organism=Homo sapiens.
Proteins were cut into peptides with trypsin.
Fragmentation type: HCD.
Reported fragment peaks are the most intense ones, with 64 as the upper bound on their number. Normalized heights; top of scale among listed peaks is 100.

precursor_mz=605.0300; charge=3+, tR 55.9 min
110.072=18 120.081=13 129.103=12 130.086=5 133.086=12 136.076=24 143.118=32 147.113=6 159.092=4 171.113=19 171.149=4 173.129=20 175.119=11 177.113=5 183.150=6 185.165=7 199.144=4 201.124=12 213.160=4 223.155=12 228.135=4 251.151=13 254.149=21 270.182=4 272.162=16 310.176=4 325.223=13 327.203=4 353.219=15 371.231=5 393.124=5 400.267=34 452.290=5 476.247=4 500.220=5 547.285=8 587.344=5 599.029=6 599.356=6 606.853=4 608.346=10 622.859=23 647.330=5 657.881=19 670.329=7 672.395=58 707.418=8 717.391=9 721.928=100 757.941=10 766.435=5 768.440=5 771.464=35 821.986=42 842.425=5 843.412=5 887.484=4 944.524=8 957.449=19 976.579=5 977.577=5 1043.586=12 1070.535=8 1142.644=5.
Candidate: GLTVVVAFRELVEPRK, 99%
Mods: none
Explained intensity: 62%
Backbone bonds with an ion: 8 of 15
From protein: Farnesyl pyrophosphate synthase (FDPS, P14324)
Residues: 127-142
Taxon: Homo sapiens
Residues the ladder does not order: G1-L2, F8-E13, P14-R15
Annotation: immonium F at 120.081, y1-18 at 129.103, y1-17 at 130.086, a2 at 143.118, y1 at 147.113, b2 at 171.113, int. VV-28 at 171.149, int. TV-28 at 173.129, int. LV-28 at 185.165, int. VV at 199.144, int. TV at 201.124, int. LV at 213.160, b3-18 at 254.149, int. VVA at 270.182, b3 at 272.162, b4-18 at 353.219, b4 at 371.231, y3 at 400.267, b5-18 at 452.290, y9(2+) at 587.344, precursor-18(3+) at 599.029, precursor-17(3+) at 599.356, y10(2+) at 622.859, y11(2+) at 672.395, y12(2+) at 721.928, y13(2+) at 771.464, y14(2+) at 821.986